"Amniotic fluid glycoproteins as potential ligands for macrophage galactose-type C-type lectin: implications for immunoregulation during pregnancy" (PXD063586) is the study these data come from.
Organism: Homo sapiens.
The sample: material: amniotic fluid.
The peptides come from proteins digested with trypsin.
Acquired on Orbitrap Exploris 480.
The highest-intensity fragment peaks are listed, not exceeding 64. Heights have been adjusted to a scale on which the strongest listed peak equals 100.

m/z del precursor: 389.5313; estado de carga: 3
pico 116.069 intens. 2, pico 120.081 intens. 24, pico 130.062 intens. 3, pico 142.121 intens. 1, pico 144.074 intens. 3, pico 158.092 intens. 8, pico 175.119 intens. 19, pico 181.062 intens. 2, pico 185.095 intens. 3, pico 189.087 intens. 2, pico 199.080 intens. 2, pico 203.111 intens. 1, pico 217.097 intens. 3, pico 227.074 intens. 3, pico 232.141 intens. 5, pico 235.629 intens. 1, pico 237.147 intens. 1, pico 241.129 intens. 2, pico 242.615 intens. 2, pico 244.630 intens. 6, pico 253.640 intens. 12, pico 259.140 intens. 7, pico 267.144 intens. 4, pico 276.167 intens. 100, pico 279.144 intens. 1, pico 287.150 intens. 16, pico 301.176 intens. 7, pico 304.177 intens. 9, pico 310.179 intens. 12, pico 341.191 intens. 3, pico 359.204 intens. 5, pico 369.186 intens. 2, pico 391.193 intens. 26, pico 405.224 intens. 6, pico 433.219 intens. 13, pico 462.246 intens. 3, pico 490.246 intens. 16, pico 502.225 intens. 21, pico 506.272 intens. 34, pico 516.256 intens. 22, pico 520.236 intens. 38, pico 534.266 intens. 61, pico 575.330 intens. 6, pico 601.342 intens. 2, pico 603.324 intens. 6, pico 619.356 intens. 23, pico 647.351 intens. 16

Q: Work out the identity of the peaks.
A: 120.081 (F immonium), 158.092 (y1-NH3+), 175.119 (y1+), 259.140 (y2-NH3+), 276.167 (y2+), 287.150 (b2-NH3+), 304.177 (b2+), 391.193 (y3+), 405.224 (a3+), 433.219 (b3+), 502.225 (y4-H2O+), 506.272 (a4+), 516.256 (b4-H2O+), 520.236 (y4+), 534.266 (b4+), 619.356 (a5+), 647.351 (b5+)

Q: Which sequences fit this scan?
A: {"FRETLEDTR": "99%"}

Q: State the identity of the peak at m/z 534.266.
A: Identity of m/z 534.266: b4+ - the first 4 residues (FRET), charge 1+.

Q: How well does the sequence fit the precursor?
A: Theoretical m/z = 389.5315, thus error = -0.6 ppm.